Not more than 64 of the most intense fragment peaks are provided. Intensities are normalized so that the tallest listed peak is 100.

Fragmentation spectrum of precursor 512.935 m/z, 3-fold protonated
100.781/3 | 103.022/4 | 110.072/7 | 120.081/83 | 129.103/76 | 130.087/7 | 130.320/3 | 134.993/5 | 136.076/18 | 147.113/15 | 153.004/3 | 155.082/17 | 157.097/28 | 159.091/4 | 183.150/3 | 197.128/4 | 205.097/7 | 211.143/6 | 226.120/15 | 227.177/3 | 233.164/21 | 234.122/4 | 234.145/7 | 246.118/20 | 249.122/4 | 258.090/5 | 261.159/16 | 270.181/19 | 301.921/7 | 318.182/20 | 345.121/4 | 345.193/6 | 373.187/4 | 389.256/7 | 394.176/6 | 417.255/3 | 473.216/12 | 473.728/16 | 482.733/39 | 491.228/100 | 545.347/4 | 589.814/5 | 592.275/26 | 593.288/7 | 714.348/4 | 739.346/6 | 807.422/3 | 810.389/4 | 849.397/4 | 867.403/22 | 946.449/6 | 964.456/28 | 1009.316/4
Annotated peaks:
147.11: y1
234.15: y2
394.18: y4
491.23: y5
246.12: y5^2
592.28: y6
739.35: y7
810.39: y8
867.40: y9
964.46: y10
482.73: y10^2
157.10: b2
270.18: b3
417.26: b4
130.09: y1-NH3
473.22: y5-H2O
849.40: y9-H2O
946.45: y10-H2O
473.73: y10-H2O^2
129.10: a2
389.26: a4
155.08: internal-PG
197.13: internal-VP
205.10: internal-FG
226.12: internal-PGA
233.16: internal-LF-CO
249.12: internal-FT
258.09: internal-PGC
261.16: internal-LF
318.18: internal-LFG
345.12: internal-PGCS
373.19: internal-PGAF
120.08: immonium F
Best candidate: GVLFGVPGAFTPGCSK
Match confidence: 99%
Modified residues: none | Molecular formula: C71H109N17O19S | Monoisotopic mass: 1535.7806 Da | Cleavages seen: 12 of 15 | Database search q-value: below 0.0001 | From protein: Peroxiredoxin-5, mitochondrial (Prdx5, P99029) | Location: 83-98 | Protein's organism: Mus musculus

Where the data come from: The biological material was derived from Mus musculus. Sample conditions: strain: C57BL/10J; extract: SDS lysate, MED FASP LysC and trypsin digest. Enzyme used for proteolysis: trypsin. Fragmentation: HCD; instrument: Q Exactive HF.